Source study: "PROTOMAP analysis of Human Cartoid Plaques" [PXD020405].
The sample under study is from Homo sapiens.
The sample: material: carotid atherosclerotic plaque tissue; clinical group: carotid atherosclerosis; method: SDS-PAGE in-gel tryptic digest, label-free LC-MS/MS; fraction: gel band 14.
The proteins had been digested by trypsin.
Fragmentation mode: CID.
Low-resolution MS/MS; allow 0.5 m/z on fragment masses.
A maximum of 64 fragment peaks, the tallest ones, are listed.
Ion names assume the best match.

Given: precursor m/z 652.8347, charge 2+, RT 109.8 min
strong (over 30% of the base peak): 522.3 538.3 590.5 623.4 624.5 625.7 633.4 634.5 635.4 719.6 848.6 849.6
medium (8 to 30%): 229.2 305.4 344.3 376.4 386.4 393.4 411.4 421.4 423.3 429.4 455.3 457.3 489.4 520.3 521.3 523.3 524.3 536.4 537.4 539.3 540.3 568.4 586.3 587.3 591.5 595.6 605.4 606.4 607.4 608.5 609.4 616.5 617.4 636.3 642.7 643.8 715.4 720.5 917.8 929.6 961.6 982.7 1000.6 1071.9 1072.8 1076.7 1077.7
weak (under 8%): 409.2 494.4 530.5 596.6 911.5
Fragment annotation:
- y8, 848.6
- y7, 719.6
- y8 13C, 849.6
- y6, 590.5
- y10, 1076.7
- b3, 344.3
- y4, 376.4
- b5, 586.3
- y10 13C, 1077.7
- y3, 305.4
- y7 13C, 720.5
- b9, 1000.6
- b4, 457.3
- y9, 961.6
- a4, 429.4
- b8, 929.6
- y5, 489.4
- y6 13C, 591.5
- b2, 229.2
- b5 13C, 587.3
- b9-H2O, 982.7
- b5-H2O, 568.4
- b6, 715.4
- b8-H2O, 911.5
Match: IDDLEETLASAK
Posterior probability: 0.99
Molecular formula: C55H93N13O23; Theoretical neutral mass: 1303.6507 Da; Precursor error: +3.2 ppm; Share of listed intensity explained: 33%; Bonds covered: 8 of 11; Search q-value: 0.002; Stretches of unproven order: I1-D2, S10-K12